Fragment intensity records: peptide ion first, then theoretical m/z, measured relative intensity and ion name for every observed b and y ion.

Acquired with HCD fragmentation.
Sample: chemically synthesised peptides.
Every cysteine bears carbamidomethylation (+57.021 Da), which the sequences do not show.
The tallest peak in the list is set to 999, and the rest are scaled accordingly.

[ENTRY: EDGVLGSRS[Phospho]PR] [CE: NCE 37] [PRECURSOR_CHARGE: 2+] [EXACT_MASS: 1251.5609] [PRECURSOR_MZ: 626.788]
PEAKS
'175.1190': 270 (y(1))
'245.0768': 40 (b(2))
'272.1717': 999 (y(2))
'302.0983': 190 (b(3))
'401.1667': 40 (b(4))
'504.7530': 60 (y(9)²⁺)
'562.2664': 30 (y(10)²⁺)
'739.3247': 80 (y(6))
'814.4053': 40 (b(8))
'852.4088': 60 (y(7))

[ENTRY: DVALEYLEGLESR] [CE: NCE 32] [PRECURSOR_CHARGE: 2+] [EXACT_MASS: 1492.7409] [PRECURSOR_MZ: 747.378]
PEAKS
'175.1190': 90 (y(1))
'215.1026': 649 (b(2))
'262.1510': 210 (y(2))
'286.1397': 999 (b(3))
'391.1936': 150 (y(3))
'399.2238': 180 (b(4))
'504.2776': 80 (y(4))
'528.2664': 150 (b(5))
'561.2991': 619 (y(5))
'690.3417': 549 (y(6))
'691.3297': 180 (b(6))
'803.4258': 569 (y(7))
'804.4138': 150 (b(7))
'966.4891': 979 (y(8))
'1095.5317': 829 (y(9))
'1208.6157': 250 (y(10))
'1279.6528': 170 (y(11))

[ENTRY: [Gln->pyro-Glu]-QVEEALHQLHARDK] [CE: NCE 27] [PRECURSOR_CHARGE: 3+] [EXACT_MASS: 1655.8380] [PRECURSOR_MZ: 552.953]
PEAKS
'147.1128': 70 (y(1))
'211.1077': 280 (b(2))
'313.6721': 80 (y(5)²⁺)
'340.1503': 280 (b(3))
'370.2141': 50 (y(6)²⁺)
'418.2408': 40 (y(3))
'434.2434': 170 (y(7)²⁺)
'469.1929': 240 (b(4))
'489.2780': 130 (y(4))
'502.7729': 689 (y(8)²⁺)
'540.2300': 160 (b(5))
'559.3149': 709 (y(9)²⁺)
'584.7909': 60 (b(10)²⁺)
'594.8334': 999 (y(10)²⁺)
'626.3369': 180 (y(5))
'659.3547': 929 (y(11)²⁺)
'723.8760': 549 (y(12)²⁺)
'739.4210': 60 (y(6))
'755.8735': 180 (b(13)²⁺)
'790.3730': 40 (b(7))
'867.4796': 50 (y(7))
'918.4316': 70 (b(8))
'1031.5156': 40 (b(9))

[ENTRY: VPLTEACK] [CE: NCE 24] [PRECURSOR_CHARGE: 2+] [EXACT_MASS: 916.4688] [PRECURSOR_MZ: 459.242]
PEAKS
'197.1284': 70 (b(2))
'310.2125': 20 (b(3))
'361.1811': 10 (y(6)²⁺)
'378.1806': 20 (y(3))
'409.7075': 999 (y(7)²⁺)
'507.2232': 20 (y(4))
'608.2708': 150 (y(5))
'721.3549': 210 (y(6))
'818.4077': 170 (y(7))

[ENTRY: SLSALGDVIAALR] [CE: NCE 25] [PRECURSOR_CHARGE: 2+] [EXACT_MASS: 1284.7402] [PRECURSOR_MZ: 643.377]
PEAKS
'175.1190': 40 (y(1))
'201.1234': 260 (b(2))
'288.1554': 120 (b(3))
'288.2030': 50 (y(2))
'359.1925': 220 (b(4))
'359.2401': 90 (y(3))
'430.2773': 160 (y(4))
'464.2847': 60 (y(9)²⁺)
'472.2766': 160 (b(5))
'499.8033': 20 (y(10)²⁺)
'529.2980': 20 (b(6))
'543.3193': 90 (y(11)²⁺)
'543.3613': 190 (y(5))
'642.4297': 110 (y(6))
'644.3250': 30 (b(7))
'743.3934': 30 (b(8))
'757.4567': 160 (y(7))
'814.4781': 999 (y(8))
'856.4775': 10 (b(9))
'927.5622': 280 (y(9))
'998.5993': 110 (y(10))
'1085.6313': 260 (y(11))

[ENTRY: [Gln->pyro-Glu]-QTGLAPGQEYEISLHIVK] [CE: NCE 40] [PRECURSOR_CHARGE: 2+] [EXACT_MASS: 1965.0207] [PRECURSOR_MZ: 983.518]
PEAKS
'147.1128': 410 (y(1))
'213.0870': 110 (b(2))
'246.1812': 400 (y(2))
'270.1085': 120 (b(3))
'359.2653': 290 (y(3))
'383.1925': 999 (b(4))
'454.2296': 150 (b(5))
'496.3242': 729 (y(4))
'608.3038': 10 (b(7))
'609.4083': 180 (y(5))
'696.4403': 400 (y(6))
'756.9065': 20 (y(13)²⁺)
'809.5244': 210 (y(7))
'938.5670': 170 (y(8))
'1101.6302': 200 (y(9))
'1230.6729': 120 (y(10))
'1358.7314': 20 (y(11))
'1415.7529': 110 (y(12))
'1512.8057': 170 (y(13))

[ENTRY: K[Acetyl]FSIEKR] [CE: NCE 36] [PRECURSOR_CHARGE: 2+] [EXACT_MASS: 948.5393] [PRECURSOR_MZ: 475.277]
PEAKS
'175.1190': 380 (y(1))
'303.2139': 200 (y(2))
'318.1812': 100 (b(2))
'405.2133': 100 (b(3))
'432.2565': 150 (y(3))
'545.3406': 160 (y(4))
'632.3726': 999 (y(5))
'779.4410': 569 (y(6))

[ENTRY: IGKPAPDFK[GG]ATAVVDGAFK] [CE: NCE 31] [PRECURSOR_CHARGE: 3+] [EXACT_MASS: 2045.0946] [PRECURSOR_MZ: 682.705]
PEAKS
'147.1128': 410 (y(1))
'171.1128': 170 (b(2))
'183.1128': 70 (y(3)²⁺)
'294.1812': 300 (y(2))
'299.2078': 220 (b(3))
'422.2398': 609 (y(4))
'467.2976': 230 (b(5))
'534.7955': 190 (b(9)²⁺)
'537.2667': 320 (y(5))
'570.3140': 130 (b(10)²⁺)
'610.8353': 90 (y(11)²⁺)
'620.8379': 70 (b(11)²⁺)
'636.3351': 669 (y(6))
'679.3774': 220 (b(7))
'684.3695': 170 (y(12)²⁺)
'735.4036': 719 (y(7))
'790.4094': 869 (y(14)²⁺)
'806.4407': 609 (y(8))
'825.9279': 190 (y(15)²⁺)
'826.4457': 320 (b(8))
'874.4543': 829 (y(16)²⁺)
'907.4883': 999 (y(9))
'967.0125': 170 (y(18)²⁺)
'978.5255': 929 (y(10))

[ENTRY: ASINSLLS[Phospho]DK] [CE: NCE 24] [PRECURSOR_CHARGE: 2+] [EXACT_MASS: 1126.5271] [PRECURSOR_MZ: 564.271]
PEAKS
'147.1128': 80 (y(1))
'159.0764': 230 (b(2))
'262.1397': 80 (y(2))
'272.1605': 70 (b(3))
'386.2034': 140 (b(4))
'429.1381': 320 (y(3))
'473.2354': 70 (b(5))
'485.2363': 290 (y(8)²⁺)
'528.7523': 90 (y(9)²⁺)
'542.2222': 130 (y(4))
'586.3195': 70 (b(6))
'655.3062': 180 (y(5))
'699.4036': 50 (b(7))
'742.3383': 430 (y(6))
'856.3812': 999 (y(7))
'969.4653': 300 (y(8))
'1056.4973': 80 (y(9))

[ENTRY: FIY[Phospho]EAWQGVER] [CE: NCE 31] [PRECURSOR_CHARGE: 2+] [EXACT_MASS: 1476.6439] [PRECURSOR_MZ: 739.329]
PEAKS
'175.1190': 120 (y(1))
'261.1598': 250 (b(2))
'304.1616': 90 (y(2))
'403.2299': 30 (y(3))
'460.2514': 370 (y(4))
'504.1894': 310 (b(3))
'588.3100': 250 (y(5))
'633.2320': 150 (b(4))
'665.7950': 70 (y(10)²⁺)
'704.2691': 100 (b(5))
'774.3893': 490 (y(6))
'845.4265': 430 (y(7))
'890.3484': 20 (b(6))
'974.4690': 410 (y(8))
'1217.4987': 999 (y(9))
'1330.5828': 30 (y(10))